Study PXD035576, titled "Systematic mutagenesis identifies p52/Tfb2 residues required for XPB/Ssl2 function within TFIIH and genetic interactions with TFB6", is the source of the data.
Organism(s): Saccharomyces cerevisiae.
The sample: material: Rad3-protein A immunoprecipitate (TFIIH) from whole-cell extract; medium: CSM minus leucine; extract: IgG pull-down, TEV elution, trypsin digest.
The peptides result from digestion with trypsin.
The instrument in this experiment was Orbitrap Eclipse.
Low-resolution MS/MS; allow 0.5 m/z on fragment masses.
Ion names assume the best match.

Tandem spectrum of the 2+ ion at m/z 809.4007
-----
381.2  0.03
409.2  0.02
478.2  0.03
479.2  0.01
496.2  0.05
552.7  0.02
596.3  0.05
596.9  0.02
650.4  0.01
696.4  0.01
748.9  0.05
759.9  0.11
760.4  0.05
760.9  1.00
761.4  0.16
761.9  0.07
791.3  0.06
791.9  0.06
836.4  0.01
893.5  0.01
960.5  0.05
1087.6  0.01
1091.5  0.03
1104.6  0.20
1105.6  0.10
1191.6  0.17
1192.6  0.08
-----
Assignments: 650.4 [y6]; 1104.6 [y10]; 552.7 [y10++]; 1191.6 [y11 +S]; 596.3 [y11++]; 409.2 [b4-H2O]; 496.2 [b5-H2O]; 836.4 [b8-H2O]; 1105.6 [y10 isotope]; 1192.6 [y11 isotope]
Proposed peptide: EPSISPNENTTSITK
Posterior probability: 0.90
Next best: nothing close
PTMs: none
Formula: C67H112N18O28
Explained intensity: 28%
Backbone bonds with an ion: 3 of 14
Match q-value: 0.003
Species: Saccharomyces cerevisiae
Observed mass: 1616.787 Da
Order not shown by the fragments: E1-I4, P6-N9, T10-K15